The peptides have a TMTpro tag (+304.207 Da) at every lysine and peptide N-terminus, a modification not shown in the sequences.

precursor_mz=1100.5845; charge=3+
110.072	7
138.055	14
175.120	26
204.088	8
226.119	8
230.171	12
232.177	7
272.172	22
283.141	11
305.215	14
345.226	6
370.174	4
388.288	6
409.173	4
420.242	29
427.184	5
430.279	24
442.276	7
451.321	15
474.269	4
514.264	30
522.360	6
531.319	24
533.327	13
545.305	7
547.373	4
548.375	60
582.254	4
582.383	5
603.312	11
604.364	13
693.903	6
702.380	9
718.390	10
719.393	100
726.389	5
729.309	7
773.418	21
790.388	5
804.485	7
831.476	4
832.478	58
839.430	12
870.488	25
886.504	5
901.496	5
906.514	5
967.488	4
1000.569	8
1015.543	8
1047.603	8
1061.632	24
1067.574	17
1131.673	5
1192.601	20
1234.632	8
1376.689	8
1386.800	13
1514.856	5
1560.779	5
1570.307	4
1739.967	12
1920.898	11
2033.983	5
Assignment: DLADLPAGGSETEPQGAPIDLREDPK (prob. 90%)
Modified residues: only the fixed ones
Molecular formula: C130[13C]14H233N33[15N]4O50
Theoretical neutral mass: 3298.7178 Da
Protein match: Solute carrier family 38 member 10 (Slc38a10, Q5I012)
Neutral mass: 3298.732 Da
Stretches of unproven order: P6-A7, G8-E13, P14-Q15, G16-A17, P18-D20, L21-D24
Fragment assignments:
- 719.39: b4
- 548.38: y2
- 832.48: b5
- 514.26: int DLRE
- 420.24: b1
- 870.49: y13++
- 531.32: y6++
- 1061.63: y6
- 451.32: y1
- 305.22: cleaved tag
- 533.33: b2
- 604.36: b3
- 1386.80: y9
- 1739.97: y13
- 283.14: int PQG
- 226.12: int PQ
- 1376.69: b24++
- 1000.57: b7
- 1234.63: y21++
- 804.49: a5
- 693.90: y9++
- 1560.78: b13
- 1514.86: y11
- 370.17: int PAGGS

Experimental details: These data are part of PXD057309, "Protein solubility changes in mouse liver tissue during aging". Source species: Mus musculus. Recorded for this sample: run type: fraction series; material: liver; fraction: 22. Peptides were generated by digestion with trypsin. Which instrument and fragmentation? Orbitrap Exploris 480 and HCD.